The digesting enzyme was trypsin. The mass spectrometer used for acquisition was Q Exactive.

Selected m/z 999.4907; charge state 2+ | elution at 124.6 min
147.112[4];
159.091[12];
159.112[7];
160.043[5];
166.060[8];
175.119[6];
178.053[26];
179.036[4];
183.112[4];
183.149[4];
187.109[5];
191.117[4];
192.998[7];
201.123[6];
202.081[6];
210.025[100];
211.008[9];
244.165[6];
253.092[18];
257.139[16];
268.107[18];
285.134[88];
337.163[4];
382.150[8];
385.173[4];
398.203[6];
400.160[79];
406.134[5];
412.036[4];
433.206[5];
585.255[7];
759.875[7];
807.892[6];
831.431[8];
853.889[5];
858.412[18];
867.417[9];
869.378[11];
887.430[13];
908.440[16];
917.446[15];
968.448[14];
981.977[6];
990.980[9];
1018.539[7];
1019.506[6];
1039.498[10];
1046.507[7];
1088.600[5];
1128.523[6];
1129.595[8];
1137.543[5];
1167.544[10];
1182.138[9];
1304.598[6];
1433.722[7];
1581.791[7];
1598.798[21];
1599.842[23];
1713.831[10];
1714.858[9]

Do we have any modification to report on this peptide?
No, there is none to report.

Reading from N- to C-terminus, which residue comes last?
F, phenylalanine.

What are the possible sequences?
* FHDPDSAVVAQHLTNTVF - 99%

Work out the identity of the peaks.
- y7+, 831.431
- y10+, 1129.595
- y15+, 1598.798
- y16+, 1713.831
- b2+, 285.134
- b3+, 400.160
- b8+, 869.378
- b9+, 968.448
- b10+, 1039.498
- b11+, 1167.544
- b12+, 1304.598
- b14++, 759.875
- b16++, 867.417
- y15-NH3+, 1581.791
- y17-NH3++, 917.446
- b3-H2O+, 382.150
- b15-H2O++, 807.892
- b16-H2O++, 858.412
- b17-NH3++, 908.440
- a2+, 257.139
- prec-NH3++, 990.980
- internal-TV-H2O, 183.112
- internal-TV, 201.123
- internal-HD, 253.092
- internal-AQH, 337.163

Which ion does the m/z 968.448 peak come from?
m/z 968.448 is assigned as b9+, that is, the first 9 residues (FHDPDSAVV), charge 1+.

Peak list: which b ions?
b2, b3, b8, b9, b10, b11, b12, b14 and b16.

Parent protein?
Serine/arginine-rich splicing factor 11 (SRSF11, Q05519, Homo sapiens), residues 83 to 100 (other genes whose proteins hold it: 1).